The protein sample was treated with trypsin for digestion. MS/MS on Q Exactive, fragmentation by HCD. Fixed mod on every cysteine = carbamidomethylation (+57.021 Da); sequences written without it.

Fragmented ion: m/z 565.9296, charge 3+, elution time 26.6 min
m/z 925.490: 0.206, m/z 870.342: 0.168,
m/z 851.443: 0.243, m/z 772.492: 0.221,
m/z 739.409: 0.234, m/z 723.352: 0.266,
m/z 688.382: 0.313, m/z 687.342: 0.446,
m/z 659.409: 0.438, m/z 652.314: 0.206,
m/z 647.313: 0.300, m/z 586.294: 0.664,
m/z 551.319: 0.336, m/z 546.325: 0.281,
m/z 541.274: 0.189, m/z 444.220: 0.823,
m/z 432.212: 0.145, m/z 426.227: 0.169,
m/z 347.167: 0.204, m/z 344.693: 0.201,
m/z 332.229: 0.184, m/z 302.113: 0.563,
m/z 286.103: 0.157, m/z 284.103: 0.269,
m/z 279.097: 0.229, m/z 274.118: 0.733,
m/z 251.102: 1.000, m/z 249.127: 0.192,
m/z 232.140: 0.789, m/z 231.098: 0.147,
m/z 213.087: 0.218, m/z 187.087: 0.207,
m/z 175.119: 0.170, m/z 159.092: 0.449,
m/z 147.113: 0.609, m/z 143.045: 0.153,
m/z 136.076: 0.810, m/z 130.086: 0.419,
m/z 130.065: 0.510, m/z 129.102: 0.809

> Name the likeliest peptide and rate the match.
1) DWTPDSGTLAAHPN[Deamidated]GR	99%

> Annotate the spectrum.
* 175.119 = y1
* 232.140 = y2
* 347.167 = y3
* 444.220 = y4
* 652.314 = y6
* 723.352 = y7
* 541.274 = y11++
* 647.313 = y13++
* 302.113 = b2
* 284.103 = b2-H2O
* 274.118 = a2
* 159.092 = imm W

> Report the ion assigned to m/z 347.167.
You are looking at y3 at m/z 347.167, which corresponds to the last 3 residues (NGR), charge 1+.

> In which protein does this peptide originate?
Phosphoenolpyruvate carboxykinase [GTP] (pckG, A3DJE3, Acetivibrio thermocellus), residues 368 to 383.

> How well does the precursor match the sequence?
Using the theoretical m/z of 565.9289, one obtains an error of +1.2 ppm.